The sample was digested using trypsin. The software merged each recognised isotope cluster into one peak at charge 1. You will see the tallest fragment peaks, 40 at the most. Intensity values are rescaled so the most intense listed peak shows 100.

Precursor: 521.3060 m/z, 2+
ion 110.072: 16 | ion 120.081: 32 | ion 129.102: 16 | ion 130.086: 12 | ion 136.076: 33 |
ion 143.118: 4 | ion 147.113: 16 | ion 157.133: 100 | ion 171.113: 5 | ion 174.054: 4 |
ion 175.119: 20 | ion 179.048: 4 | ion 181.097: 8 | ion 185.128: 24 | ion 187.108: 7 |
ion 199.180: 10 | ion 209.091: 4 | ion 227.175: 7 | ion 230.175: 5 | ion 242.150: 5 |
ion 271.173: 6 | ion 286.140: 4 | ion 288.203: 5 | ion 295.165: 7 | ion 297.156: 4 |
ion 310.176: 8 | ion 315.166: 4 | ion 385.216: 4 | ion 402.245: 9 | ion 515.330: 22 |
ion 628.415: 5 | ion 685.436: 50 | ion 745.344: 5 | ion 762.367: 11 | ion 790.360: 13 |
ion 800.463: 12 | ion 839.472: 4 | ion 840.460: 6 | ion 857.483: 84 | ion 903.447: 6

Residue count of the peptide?
The peptide is 10 residues long.

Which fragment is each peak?
175.119 = y1, 288.203 = y2, 402.245 = y3, 515.330 = y4, 628.415 = y5, 685.436 = y6, 800.463 = y7, 857.483 = y8, 185.128 = b2, 242.150 = b3, 385.216 = y3-NH3, 839.472 = y8-H2O, 840.460 = y8-NH3, 157.133 = a2, 143.118 = int LG-CO, 171.113 = int LG, 199.180 = int LL-CO, 227.175 = int LL, 286.140 = int LGD

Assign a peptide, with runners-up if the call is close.
ALGDGLLNLR (99%)

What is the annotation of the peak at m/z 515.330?
The ion at m/z 515.330 is y4, corresponding to the last 4 residues (LNLR), charge 1+.